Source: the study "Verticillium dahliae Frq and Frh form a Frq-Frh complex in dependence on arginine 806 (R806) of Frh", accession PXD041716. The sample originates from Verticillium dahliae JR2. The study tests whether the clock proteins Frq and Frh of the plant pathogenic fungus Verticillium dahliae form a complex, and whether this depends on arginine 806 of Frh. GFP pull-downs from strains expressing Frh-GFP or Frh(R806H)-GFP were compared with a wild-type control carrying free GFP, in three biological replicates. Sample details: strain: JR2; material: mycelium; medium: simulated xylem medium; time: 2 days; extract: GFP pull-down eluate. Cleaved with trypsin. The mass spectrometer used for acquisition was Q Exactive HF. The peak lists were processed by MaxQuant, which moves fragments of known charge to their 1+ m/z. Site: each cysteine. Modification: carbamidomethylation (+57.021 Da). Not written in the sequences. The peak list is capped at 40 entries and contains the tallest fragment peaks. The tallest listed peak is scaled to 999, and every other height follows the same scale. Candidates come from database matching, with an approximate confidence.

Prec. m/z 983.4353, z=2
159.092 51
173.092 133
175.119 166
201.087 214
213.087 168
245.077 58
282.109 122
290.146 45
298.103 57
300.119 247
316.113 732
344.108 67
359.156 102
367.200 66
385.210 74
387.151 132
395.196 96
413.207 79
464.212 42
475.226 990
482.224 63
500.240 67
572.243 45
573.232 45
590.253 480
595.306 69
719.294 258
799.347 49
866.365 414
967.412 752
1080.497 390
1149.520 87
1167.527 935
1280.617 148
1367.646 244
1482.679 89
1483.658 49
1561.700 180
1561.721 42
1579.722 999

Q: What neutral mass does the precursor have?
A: Subtract 1.00728 from the m/z and multiply the result by 2: 1964.856 Da.

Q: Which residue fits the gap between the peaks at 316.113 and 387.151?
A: The observed gap, 71.038, agrees with the residue mass of alanine (A), 71.037.

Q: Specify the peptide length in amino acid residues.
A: Residue count: 18.

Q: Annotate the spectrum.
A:
- 173.092: a2
- 175.119: y1
- 201.087: b2
- 213.087: int. PD
- 245.077: int. ED
- 282.109: int. PDS-H2O
- 290.146: y2
- 298.103: b3-H2O
- 300.119: int. PDS
- 316.113: b3
- 359.156: a4
- 387.151: b4
- 475.226: y4
- 572.243: y5-H2O
- 573.232: y5-NH3
- 590.253: y5
- 719.294: y6
- 799.347: b8
- 866.365: y7
- 967.412: y8
- 1080.497: y9
- 1149.520: y10-H2O
- 1167.527: y10
- 1280.617: y11
- 1367.646: y12
- 1482.679: y13
- 1561.721: y14-H2O
- 1579.722: y14

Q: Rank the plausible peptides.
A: {"AEDAPDSLSLTFEN(deam)GQDR": "99%"}